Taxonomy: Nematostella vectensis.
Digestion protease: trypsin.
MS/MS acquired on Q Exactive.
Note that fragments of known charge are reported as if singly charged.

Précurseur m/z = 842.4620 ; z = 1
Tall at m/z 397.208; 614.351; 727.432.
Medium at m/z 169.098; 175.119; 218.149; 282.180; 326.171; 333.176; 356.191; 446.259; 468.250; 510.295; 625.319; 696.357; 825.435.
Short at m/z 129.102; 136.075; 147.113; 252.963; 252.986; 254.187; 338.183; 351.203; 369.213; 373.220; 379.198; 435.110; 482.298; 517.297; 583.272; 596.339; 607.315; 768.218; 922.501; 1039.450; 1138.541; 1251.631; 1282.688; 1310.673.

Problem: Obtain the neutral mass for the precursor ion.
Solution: By the relation M = (m/z − 1.00728) × 1, M is 841.455 Da.

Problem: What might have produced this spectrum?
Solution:
- DLPALDAK, confident

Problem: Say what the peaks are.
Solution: y1-H2O (129.102) | y1 (147.113) | internal-PA (169.098) | y2 (218.149) | internal-LPA (282.180) | b3 (326.171) | y3 (333.176) | a4 (369.213) | b4-H2O (379.198) | b4 (397.208) | y4 (446.259) | a5 (482.298) | b5 (510.295) | y5 (517.297) | y6-H2O (596.339) | b6-H2O (607.315) | y6 (614.351) | b6 (625.319) | b7 (696.357) | y7 (727.432) | p-NH3 (825.435)

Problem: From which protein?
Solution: Amidohydrolase 3 domain-containing protein (NEMVEDRAFT_v1g202708, A7RVE1), residues 130 to 137; it is shared, with other genes numbering 2.